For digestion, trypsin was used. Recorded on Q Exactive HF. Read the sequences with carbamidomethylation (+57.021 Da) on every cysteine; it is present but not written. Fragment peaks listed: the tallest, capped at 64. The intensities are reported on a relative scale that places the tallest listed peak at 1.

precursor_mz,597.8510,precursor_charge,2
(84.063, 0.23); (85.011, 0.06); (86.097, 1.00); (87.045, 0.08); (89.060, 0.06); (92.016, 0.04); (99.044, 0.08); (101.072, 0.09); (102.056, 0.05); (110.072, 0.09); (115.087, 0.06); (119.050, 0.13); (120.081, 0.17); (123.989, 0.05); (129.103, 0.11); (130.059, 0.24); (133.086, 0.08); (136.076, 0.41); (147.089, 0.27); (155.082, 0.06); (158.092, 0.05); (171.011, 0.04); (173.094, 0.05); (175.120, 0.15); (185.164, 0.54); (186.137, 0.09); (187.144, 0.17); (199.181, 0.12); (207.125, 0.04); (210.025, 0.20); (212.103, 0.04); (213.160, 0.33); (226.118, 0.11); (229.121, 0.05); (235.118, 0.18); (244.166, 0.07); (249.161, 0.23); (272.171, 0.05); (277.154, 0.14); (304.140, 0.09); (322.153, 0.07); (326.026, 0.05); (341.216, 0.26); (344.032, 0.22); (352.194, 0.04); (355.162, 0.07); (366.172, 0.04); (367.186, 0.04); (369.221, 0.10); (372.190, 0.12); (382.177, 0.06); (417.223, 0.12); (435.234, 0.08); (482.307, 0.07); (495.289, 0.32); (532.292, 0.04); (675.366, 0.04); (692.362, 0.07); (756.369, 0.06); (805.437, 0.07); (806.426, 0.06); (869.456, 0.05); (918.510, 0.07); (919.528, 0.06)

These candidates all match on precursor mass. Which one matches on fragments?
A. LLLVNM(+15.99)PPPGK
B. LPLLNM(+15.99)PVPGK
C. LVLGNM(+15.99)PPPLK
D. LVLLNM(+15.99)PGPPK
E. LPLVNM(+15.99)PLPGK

D: LVLLNM(+15.99)PGPPK. Matches among the b and y ions: 2 for A, 1 for B, 3 for C, 7 for D and 0 for E.

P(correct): 99%
What each peak is:
ion	m/z
L/I immonium	86.097
y(1)-18	129.103
a(2)	185.164
b(2)	213.160
y(2)	244.166
y(3)	341.216
y(8)^2	435.234
y(5)	495.289
y(7)	756.369
y(8)	869.456